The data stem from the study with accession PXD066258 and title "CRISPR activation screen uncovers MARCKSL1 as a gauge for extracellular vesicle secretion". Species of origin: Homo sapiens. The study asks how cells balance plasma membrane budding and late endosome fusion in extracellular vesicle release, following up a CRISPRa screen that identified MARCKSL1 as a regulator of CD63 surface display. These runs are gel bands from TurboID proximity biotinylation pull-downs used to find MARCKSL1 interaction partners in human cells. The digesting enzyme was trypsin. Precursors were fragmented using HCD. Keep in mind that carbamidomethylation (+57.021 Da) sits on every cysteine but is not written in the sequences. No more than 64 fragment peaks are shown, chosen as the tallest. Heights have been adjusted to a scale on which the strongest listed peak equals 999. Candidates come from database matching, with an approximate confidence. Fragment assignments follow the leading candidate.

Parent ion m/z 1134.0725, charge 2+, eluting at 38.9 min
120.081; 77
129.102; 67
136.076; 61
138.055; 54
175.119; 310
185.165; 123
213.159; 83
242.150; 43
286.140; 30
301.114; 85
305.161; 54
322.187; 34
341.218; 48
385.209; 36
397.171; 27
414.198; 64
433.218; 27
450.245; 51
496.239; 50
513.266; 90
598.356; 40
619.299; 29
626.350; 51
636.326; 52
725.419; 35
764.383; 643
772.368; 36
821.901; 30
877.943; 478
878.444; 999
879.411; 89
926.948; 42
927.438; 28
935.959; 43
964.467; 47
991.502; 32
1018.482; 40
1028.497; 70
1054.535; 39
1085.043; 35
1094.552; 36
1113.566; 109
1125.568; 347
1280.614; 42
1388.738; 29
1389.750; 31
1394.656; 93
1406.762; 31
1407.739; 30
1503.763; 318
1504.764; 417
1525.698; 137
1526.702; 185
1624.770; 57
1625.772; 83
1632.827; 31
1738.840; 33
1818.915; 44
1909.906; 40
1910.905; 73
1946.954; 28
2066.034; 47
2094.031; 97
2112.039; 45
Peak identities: y1 at 175.12; y2 at 322.19; y4 at 450.25; y5 at 636.33; y7 at 764.38; y8 at 879.41; y15++ at 877.94; b2 at 213.16; b3 at 341.22; b5 at 513.27; b6 at 626.35; b7 at 725.42; b12 at 1388.74; b13 at 1503.76; y2-NH3 at 305.16; y4-NH3 at 433.22; y5-NH3 at 619.30; y9-NH3 at 1018.48; y11-NH3 at 1280.61; y12-NH3 at 1394.66; y13-NH3 at 1525.70; y14-NH3 at 1624.77; y16-NH3++ at 926.95; y17-NH3 at 1909.91; b5-NH3 at 496.24; a2 at 185.17; a6 at 598.36; parent-NH3++ at 1125.57; internal LQ at 242.15; internal GDL at 286.14; internal QGD at 301.11; internal GDLV at 385.21; internal LQGD at 414.20; F immonium at 120.08; Y immonium at 136.08; y15++ iso1 at 878.44; b12 iso1 at 1389.75; b13 iso1 at 1504.76; y13-NH3 iso1 at 1526.70; y14-NH3 iso1 at 1625.77; y17-NH3 iso1 at 1910.91
Potential peptides:
#1 VLQGDLVMNVYRDGAWGAFR (99%)
Theoretical neutral mass: 2266.1317 Da; Precursor error: -0.6 ppm; Backbone bonds with an ion: 11 of 19; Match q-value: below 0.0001; Protein's organism: Homo sapiens